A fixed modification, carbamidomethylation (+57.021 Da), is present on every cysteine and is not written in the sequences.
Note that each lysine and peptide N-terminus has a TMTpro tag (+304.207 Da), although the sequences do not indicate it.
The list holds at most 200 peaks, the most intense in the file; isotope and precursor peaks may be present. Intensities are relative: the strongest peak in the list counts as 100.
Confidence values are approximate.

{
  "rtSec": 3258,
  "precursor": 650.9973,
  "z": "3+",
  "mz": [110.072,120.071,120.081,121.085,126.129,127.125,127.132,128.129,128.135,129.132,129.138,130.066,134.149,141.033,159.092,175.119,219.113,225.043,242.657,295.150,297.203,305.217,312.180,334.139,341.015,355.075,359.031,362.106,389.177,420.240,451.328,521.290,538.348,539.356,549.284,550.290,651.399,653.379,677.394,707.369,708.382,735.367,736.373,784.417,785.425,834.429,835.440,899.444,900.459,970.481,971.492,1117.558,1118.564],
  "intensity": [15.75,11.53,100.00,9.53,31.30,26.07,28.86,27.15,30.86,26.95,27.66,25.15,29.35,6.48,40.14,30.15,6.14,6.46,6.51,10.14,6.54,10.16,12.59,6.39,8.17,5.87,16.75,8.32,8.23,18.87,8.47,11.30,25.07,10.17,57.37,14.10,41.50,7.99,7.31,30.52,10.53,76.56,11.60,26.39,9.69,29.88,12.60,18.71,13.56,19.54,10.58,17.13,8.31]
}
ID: DEWVFADMDLLHR [0.99]
Monoisotopic mass: 1949.9630 Da
Mass error: +3.6 ppm
Intensity explained: 83%
Taxon: Mus musculus
Residues the ladder does not order: none
Fragment assignments:
110.072 → imm. H
120.081 → imm. F
121.085 → imm. F isotope
126.129 → tag reporter
127.125 → tag reporter
127.132 → tag reporter
128.129 → tag reporter
128.135 → tag reporter
129.132 → tag reporter
129.138 → tag reporter
134.149 → tag reporter
159.092 → imm. W
175.119 → y1
219.113 → int. FA
295.150 → y2-NH3
305.217 → cleaved tag
312.180 → y2
334.139 → int. FAD
362.106 → int. DMD
420.240 → b1
521.290 → a2
538.348 → y4
539.356 → y4 isotope
549.284 → b2
550.290 → b2 isotope
653.379 → y5
707.369 → a3
735.367 → b3
736.373 → b3 isotope
784.417 → y6
785.425 → y6 isotope
834.429 → b4
835.440 → b4 isotope
899.444 → y7
970.481 → y8
971.492 → y8 isotope
1117.558 → y9
1118.564 → y9 isotope

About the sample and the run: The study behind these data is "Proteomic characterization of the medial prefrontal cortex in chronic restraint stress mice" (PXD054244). Material from Mus musculus was analysed. Experimental condition: material: medial prefrontal cortex. The enzyme used for digestion was trypsin. Instrument used: Orbitrap Fusion Lumos.